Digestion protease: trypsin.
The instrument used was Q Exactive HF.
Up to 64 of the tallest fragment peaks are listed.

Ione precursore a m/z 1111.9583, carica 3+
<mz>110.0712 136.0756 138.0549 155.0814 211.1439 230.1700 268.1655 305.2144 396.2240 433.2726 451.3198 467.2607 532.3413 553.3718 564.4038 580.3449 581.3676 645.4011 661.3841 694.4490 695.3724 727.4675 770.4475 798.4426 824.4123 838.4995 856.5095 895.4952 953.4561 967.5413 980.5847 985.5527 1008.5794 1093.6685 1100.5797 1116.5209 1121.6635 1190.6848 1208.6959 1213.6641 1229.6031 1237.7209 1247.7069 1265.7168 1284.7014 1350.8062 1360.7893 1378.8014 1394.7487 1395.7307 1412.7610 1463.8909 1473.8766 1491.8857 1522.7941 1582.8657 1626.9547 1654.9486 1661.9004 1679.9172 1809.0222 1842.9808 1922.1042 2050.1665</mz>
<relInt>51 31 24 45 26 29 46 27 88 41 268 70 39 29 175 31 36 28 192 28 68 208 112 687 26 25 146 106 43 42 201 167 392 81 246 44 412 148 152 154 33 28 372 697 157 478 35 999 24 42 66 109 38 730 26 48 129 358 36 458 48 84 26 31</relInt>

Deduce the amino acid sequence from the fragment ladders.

The precursor m/z of 1111.9583 at charge 3+ translates to a neutral mass of 3332.853 Da.

y ladder from the C-terminus, baseline water + proton = 19.018:
y1 451.3198: +432.3020 = K(+304.21)
y2 564.4038: +113.0840 = L/I
y3 727.4675: +163.0637 = Y
y4 856.5095: +129.0420 = E
y5 985.5527: +129.0432 = E
y6 1100.5797: +115.0270 = D
y7 1213.6641: +113.0844 = L/I
y8 1284.7014: +71.0373 = A
y9 1412.7610: +128.0596 = Q
y11 1582.8657: +170.1047 = a gap (could be A + V, or G + L/I, in either order)
y12 1679.9172: +97.0515 = P
y13 1842.9808: +163.0636 = Y
Interval from the last y ion to the full peptide (MH+): 1490.88 = a gap, left open

b series, read from the N-terminus, beginning at a proton (1.007):
b1 433.2726: +432.2653 = Q with the terminal +304.21
b2 532.3413: +99.0687 = V
b3 661.3841: +129.0428 = E
b4 798.4426: +137.0585 = H
b5 895.4952: +97.0526 = P
b6 1008.5794: +113.0842 = L/I
b7 1121.6635: +113.0841 = L/I
b8 1208.6959: +87.0324 = S
b9 1265.7168: +57.0209 = G
b10 1378.8014: +113.0846 = L/I
b11 1491.8857: +113.0843 = L/I
b12 1654.9486: +163.0629 = Y
b14 1809.0222: +154.0736 = a gap (could be G + P, in either order)
b15 1922.1042: +113.0820 = L/I
b16 2050.1665: +128.0623 = Q

Given the precursor mass, the b ion at 1809.0222 and the y ion at 1582.8657 break bonds that are 57.02 apart: G

The matching sequence is [TMTpro]-QVEHPLLSGLLYPGLQALDEEYLK[TMTpro], which has a calculated mass of 3332.852 Da. The mass differences alone cannot distinguish L from I.

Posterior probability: 99%
Assigned peaks:
mz,ion
110.07,immonium H
136.08,immonium Y
155.08,internal-PG
211.14,internal-PL
268.17,internal-PGL
305.21,whole tag
396.22,internal-PGLQ
433.27,b1
451.32,y1
467.26,internal-PGLQA
532.34,b2
564.40,y2
580.34,internal-PGLQAL
581.37,internal-PLLSGL
661.38,b3
727.47,y3
770.45,a4
798.44,b4
838.50,y4-H2O
856.51,y4
895.50,b5
967.54,y5-H2O
980.58,a6
985.55,y5
1008.58,b6
1093.67,a7
1100.58,y6
1121.66,b7
1190.68,b8-H2O
1208.70,b8
1213.66,y7
1237.72,a9
1247.71,b9-H2O
1265.72,b9
1284.70,y8
1350.81,a10
1360.79,b10-H2O
1378.80,b10
1394.75,y9-H2O
1395.73,y9-NH3
1412.76,y9
1463.89,a11
1473.88,b11-H2O
1491.89,b11
1582.87,y11
1626.95,a12
1654.95,b12
1661.90,y12-H2O
1679.92,y12
1809.02,b14
1842.98,y13
1922.10,b15
2050.17,b16